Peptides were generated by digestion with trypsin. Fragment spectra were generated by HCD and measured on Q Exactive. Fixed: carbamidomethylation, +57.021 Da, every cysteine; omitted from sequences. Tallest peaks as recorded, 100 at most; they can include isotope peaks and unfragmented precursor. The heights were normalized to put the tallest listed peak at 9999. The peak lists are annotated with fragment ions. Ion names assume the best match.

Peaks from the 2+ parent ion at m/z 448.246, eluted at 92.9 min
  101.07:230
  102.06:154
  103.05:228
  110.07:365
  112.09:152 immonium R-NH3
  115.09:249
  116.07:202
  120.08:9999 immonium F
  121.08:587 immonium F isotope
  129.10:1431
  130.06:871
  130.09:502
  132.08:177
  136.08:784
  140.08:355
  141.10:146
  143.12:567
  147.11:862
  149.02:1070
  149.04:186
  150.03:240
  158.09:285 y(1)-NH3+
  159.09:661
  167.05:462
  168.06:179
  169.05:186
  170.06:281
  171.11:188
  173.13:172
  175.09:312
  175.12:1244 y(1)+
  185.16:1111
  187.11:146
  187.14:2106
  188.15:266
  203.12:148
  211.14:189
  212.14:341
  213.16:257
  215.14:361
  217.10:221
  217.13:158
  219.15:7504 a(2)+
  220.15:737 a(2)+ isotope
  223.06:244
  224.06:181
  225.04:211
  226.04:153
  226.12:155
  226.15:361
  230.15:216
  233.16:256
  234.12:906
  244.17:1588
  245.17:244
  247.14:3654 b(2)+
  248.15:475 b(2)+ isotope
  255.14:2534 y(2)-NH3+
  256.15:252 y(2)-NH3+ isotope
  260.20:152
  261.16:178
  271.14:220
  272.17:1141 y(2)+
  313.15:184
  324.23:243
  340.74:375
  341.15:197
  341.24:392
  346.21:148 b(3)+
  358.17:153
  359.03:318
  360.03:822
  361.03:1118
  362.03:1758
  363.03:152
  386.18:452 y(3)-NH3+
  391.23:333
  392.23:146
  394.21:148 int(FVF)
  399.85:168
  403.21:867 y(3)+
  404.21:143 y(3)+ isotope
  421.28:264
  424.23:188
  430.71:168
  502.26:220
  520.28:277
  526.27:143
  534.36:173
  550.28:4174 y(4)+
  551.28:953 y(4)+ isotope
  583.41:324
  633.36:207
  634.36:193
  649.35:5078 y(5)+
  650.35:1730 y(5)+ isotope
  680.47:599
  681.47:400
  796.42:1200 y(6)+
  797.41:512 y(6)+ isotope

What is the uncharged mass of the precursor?
894.477 Da, obtained as 2 × (m/z − 1.00728).

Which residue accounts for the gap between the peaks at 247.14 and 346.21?
A gap of 99.07 fits valine (V), residue mass 99.07.

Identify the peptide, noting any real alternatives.
VFVFMPR
Estimated confidence: confident, 99%
Could also be: nothing close

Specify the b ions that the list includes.
b2 and b3.

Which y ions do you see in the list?
y1, y2, y3, y4, y5 and y6.

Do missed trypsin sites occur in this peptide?
There are none.